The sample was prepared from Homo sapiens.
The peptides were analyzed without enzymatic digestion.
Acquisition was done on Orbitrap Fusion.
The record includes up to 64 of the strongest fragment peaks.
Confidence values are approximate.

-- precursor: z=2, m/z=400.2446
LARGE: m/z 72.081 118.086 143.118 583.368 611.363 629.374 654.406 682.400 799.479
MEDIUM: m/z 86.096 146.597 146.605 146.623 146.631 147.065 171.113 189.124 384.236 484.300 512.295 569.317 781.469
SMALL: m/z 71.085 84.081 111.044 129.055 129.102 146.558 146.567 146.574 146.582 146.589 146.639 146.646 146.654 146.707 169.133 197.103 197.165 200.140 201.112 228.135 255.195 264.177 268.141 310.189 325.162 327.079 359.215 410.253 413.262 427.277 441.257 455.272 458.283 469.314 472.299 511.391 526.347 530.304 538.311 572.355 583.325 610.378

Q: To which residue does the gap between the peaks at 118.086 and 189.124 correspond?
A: Between the peaks lies a gap of 71.038, matching alanine (A), for which the residue mass is 71.037.

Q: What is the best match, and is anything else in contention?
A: GLGRAGVAV
Match confidence: 99%

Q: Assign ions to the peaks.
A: 72.081 immonium V, 86.096 immonium L/I, 118.086 y1, 143.118 a2, 171.113 b2, 189.124 y2, 200.140 a3, 228.135 b3, 384.236 b4, 427.277 a5, 455.272 b5, 484.300 a6, 512.295 b6, 572.355 y6, 583.368 a7, 611.363 b7, 629.374 y7, 654.406 a8, 682.400 b8, 799.479 p

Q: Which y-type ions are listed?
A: y1, y2, y6 and y7.

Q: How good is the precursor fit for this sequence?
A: Theoretical m/z = 400.2429, thus error = +4.3 ppm.

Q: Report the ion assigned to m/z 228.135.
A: The ion b3 accounts for m/z 228.135: the first 3 residues (GLG), charge 1+.